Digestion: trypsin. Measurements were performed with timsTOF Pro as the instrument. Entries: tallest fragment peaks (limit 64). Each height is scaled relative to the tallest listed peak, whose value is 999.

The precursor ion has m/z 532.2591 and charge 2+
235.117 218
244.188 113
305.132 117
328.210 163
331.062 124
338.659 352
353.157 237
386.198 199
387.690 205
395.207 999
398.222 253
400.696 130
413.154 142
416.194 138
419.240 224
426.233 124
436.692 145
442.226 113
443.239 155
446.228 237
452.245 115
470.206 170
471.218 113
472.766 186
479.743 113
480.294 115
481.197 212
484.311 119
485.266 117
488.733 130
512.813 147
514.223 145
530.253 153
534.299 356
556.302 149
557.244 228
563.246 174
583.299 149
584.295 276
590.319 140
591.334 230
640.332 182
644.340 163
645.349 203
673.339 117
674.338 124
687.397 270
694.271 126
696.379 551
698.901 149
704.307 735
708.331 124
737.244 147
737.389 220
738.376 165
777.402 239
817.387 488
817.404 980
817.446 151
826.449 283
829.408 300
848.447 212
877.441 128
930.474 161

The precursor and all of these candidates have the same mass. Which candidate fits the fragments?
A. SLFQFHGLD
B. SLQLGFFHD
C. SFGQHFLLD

C fits best. Per candidate, the matched b and y ions number 2 for A, 1 for B and 6 for C.

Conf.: near certain
Ion assignments:
400.696	b7-NH3++
479.743	y8-H2O++
557.244	b5
644.340	y5
704.307	b6
817.404	b7
829.408	y7
930.474	b8